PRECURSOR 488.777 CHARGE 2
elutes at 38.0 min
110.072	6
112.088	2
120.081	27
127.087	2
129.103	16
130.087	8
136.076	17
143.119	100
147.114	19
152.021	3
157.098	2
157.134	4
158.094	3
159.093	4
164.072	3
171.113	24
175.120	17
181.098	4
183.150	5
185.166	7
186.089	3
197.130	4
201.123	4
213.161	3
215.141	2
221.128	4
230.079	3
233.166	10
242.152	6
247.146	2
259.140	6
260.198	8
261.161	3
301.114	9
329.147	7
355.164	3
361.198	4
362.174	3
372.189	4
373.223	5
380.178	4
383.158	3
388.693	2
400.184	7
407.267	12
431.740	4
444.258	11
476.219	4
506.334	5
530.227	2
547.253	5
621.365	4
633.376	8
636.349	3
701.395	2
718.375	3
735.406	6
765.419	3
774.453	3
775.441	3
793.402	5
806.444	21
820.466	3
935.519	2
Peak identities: 147.114 [y1] | 260.198 [y2] | 407.267 [y3] | 506.334 [y4] | 621.365 [y5] | 735.406 [y6] | 806.444 [y7] | 171.113 [b2] | 242.152 [b3] | 129.103 [y1-H2O] | 130.087 [y1-NH3] | 718.375 [y6-NH3] | 143.119 [a2] | 158.094 [int(AN-CO)] | 186.089 [int(AN)] | 230.079 [int(ND)] | 233.166 [int(FI-CO)] | 247.146 [int(VF)] | 261.161 [int(FI)] | 301.114 [int(AND)] | 329.147 [int(NDV)] | 362.174 [int(DVF)] | 400.184 [int(ANDV)] | 476.219 [int(NDVF)] | 120.081 [imm F]
Interpretation: GIANDVFIK (prob. 0.50) or GLANDVFIK (prob. 0.50)
These differ only by I and L, which have the same mass.
Measured neutral mass: 975.539 Da

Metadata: The digesting enzyme was trypsin. The method of fragmentation was HCD.